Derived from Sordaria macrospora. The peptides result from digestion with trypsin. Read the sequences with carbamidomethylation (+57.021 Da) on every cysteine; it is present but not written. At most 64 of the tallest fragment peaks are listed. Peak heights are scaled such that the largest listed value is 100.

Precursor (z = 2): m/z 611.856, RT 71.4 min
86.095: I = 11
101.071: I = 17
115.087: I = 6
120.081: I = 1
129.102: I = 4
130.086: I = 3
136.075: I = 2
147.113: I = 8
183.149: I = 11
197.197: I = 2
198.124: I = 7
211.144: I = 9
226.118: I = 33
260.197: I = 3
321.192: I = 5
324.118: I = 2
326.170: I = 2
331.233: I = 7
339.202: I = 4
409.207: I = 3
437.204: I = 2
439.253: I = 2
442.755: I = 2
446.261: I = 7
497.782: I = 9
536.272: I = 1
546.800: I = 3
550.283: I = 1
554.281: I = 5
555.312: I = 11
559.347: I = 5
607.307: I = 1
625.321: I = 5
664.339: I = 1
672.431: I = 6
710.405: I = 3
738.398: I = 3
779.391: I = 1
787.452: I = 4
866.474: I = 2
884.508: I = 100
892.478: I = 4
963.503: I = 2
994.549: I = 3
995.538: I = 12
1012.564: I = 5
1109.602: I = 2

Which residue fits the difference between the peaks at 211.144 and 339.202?
The spacing comes out at 128.058. That corresponds to glutamine (Q), residue mass 128.059.

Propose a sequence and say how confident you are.
LPQPDLLDALK [high]

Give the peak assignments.
Imm-L/I (86.095); Imm-Q (101.071); y1-H2O (129.102); y1-NH3 (130.086); y1 (147.113); a2 (183.149); internal PQ-CO (198.124); b2 (211.144); internal PQ (226.118); y2 (260.197); b3-H2O (321.192); internal PDL (326.170); y3 (331.233); b3 (339.202); internal PDLL (439.253); y8++ (442.755); y4 (446.261); y9-H2O++ (497.782); y10-NH3++ (546.800); internal PDLLD (554.281); y10++ (555.312); y5 (559.347); internal PDLLDA (625.321); y6 (672.431); y7 (787.452); y8 (884.508); b8 (892.478); b9 (963.503); y9-H2O (994.549); y9-NH3 (995.538); y9 (1012.564)